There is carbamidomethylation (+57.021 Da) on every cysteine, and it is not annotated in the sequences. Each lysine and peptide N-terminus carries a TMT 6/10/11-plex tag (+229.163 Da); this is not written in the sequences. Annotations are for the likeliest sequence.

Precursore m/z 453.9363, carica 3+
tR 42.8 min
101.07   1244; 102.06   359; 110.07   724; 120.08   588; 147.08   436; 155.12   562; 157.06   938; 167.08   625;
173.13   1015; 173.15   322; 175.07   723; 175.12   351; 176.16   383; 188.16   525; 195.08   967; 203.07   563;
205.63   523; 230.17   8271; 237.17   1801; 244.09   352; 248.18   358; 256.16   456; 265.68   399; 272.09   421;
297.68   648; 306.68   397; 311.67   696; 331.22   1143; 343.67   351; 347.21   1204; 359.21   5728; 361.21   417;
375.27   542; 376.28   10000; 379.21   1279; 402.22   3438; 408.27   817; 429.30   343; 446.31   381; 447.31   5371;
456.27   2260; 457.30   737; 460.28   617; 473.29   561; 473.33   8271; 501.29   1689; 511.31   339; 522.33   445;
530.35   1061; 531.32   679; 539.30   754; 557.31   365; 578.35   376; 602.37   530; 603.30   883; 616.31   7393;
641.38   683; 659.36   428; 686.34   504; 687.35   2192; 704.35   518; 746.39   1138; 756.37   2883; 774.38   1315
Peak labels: y1 376.28, whole tag 230.17, y2 473.33, b4 616.31, b2 402.22, b6-H2O 756.37, b5 687.35, y2++ 237.17, b3 501.29, b6 774.38, a6 746.39, a3 473.29, a5 659.36
Likeliest peptide: GDVDASLPK 99%
Mods: only the fixed ones
Formula: C54[13C]8H104N12[15N]2O19
Error: +4.4 ppm
Cleavages seen: 7 of 8
Protein match: AHNAK nucleoprotein (Ahnak, E9Q616)
Residues: 4179-4187
Neutral mass: 1358.787 Da
Order not fixed by the main ion series: G1-D2

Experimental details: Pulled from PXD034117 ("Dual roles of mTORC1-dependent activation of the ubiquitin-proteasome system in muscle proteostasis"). The sample under study is from Mus musculus. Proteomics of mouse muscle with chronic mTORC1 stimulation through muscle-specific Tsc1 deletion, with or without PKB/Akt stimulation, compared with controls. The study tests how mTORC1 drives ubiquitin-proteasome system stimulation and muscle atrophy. Recorded for this sample: material: skeletal muscle. The protein sample was treated with trypsin for digestion. Measurements were performed with Q Exactive HF as the instrument.